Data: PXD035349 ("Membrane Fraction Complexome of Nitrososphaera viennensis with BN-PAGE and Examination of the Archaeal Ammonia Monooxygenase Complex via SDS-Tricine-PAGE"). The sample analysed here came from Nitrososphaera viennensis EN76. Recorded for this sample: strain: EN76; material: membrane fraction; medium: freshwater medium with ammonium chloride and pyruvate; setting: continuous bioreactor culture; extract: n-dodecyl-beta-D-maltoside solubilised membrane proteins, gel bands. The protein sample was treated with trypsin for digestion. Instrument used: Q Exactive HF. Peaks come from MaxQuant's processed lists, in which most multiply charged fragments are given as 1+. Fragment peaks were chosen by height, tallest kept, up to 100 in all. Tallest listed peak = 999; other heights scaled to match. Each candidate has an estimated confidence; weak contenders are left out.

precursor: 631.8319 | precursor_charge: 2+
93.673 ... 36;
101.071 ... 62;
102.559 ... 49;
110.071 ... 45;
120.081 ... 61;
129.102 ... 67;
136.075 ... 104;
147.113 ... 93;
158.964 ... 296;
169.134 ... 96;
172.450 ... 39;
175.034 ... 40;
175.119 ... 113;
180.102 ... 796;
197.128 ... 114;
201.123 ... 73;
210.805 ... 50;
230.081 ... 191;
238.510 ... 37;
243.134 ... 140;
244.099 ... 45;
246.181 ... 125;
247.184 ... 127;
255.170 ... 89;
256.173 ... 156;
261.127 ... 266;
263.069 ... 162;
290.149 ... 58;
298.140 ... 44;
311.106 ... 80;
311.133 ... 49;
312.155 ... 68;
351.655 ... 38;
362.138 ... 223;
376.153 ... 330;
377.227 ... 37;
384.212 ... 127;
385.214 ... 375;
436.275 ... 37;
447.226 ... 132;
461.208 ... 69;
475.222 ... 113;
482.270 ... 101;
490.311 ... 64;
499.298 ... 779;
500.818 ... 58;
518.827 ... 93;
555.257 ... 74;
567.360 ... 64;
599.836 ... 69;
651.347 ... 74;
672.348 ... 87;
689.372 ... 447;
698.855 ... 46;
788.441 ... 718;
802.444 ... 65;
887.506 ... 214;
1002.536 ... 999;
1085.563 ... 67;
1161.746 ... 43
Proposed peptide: IM(ox)DVVW(kyn)PGGIR (fairly high)
Mass error: +0.3 ppm | Share of listed intensity explained: 58% | Cleavages seen: 6 of 10 | Source protein: Ammonium transporter (amt1, A0A060HFT5) | Location: 469-479
Ion assignments: y9 1002.54, y5 499.30, y7 788.44, y6 689.37, y4-NH3 385.21, b3 376.15, b2 261.13, int M(ox)DV 362.14, y8 887.51, int M(ox)D 263.07, a4 447.23, b2-CH4SO 197.13, y1 175.12, b4 475.22, y5-NH3 482.27, y6-NH3 672.35, int M(ox)DVV 461.21, precursor-CH4SO++ 599.84, b3-CH4SO 312.16, int VW(kyn) 290.15